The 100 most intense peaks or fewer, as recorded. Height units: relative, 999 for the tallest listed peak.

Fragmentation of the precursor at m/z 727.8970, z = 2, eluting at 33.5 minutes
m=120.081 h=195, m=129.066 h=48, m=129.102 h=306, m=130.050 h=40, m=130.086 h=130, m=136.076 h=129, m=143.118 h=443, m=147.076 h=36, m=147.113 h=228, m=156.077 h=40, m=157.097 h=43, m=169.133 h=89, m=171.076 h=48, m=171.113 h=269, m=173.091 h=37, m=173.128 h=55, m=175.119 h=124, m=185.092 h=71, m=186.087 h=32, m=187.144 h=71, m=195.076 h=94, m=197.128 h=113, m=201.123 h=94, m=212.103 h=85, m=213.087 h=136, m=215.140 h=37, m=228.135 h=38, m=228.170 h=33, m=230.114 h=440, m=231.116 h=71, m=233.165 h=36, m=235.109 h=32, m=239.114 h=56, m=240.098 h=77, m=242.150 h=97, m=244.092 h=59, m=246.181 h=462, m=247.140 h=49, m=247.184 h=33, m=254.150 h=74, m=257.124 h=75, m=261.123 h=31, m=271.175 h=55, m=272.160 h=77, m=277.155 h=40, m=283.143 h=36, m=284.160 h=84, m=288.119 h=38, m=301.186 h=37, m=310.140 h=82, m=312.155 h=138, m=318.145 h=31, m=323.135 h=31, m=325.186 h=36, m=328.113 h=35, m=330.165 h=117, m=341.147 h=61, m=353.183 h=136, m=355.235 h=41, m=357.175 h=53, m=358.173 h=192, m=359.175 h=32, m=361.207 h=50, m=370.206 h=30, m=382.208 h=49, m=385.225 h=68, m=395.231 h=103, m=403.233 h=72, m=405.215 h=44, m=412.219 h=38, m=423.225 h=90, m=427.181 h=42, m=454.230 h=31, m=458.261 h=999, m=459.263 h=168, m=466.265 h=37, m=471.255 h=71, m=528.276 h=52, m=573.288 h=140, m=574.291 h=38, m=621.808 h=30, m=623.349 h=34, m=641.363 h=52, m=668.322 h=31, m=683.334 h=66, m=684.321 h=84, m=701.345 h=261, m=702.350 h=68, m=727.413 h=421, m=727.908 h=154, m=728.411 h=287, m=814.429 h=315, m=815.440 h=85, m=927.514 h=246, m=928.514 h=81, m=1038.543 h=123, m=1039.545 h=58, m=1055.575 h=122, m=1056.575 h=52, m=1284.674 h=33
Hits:
1) AVTQQLIQDPDVK, confident
Modified residues: none
Chemical formula: C63H107N17O22
Calculated mass: 1453.7777 Da
Bonds covered: 11 of 12
Species: Mus musculus
Neutral mass: 1453.779 Da
Specificity: one end was not made by the enzyme
Assigned peaks: 458.261 = y4; 246.181 = y2; 143.118 = a2; 230.114 = int. TQ; 814.429 = y7; 129.102 = y1-H2O; 171.113 = b2; 701.345 = y6; 927.514 = y8; 147.113 = y1; 358.173 = int. TQQ; 459.263 = y4 iso1; 573.288 = y5; 312.155 = int. PDV; 213.087 = int. DP; 130.086 = y1-NH3; 1038.543 = y9-NH3; 1055.575 = y9; 242.150 = int. QL; 201.123 = int. VT; 815.440 = y7 iso1; 212.103 = int. TQ-H2O; 684.321 = y6-NH3; 928.514 = y8 iso1; 272.160 = b3; 257.124 = int. QQ; 254.150 = b3-H2O; 231.116 = int. TQ iso1; 471.255 = int. TQQL; 185.092 = int. DP-CO; 702.350 = y6 iso1; 683.334 = y6-H2O; 341.147 = int. QDP; 244.092 = int. QD; 1039.545 = y9-NH3 iso1; 173.128 = int. VT-CO; 357.175 = int. IQD; 528.276 = b5; 1056.575 = y9 iso1; 641.363 = b6; 361.207 = y3; 382.208 = b4-H2O; 427.181 = int. DPDV; 355.235 = int. QLI; 574.291 = y5 iso1; 328.113 = int. DPD; 623.349 = b6-H2O; 228.170 = y2-H2O; 247.184 = y2 iso1; 1284.674 = y11; 359.175 = int. TQQ iso1; 454.230 = int. IQDP; 370.206 = int. QQL

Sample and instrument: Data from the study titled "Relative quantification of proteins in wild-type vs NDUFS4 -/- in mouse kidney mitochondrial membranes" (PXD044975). Organism: Mus musculus. Experimental condition: material: kidney mitochondrial membranes; genotype: Ndufs4 knockout (-/-); health: Leigh syndrome model; time: age 4-5 weeks. The proteins had been digested by trypsin. Which instrument and fragmentation? Q Exactive HF and HCD.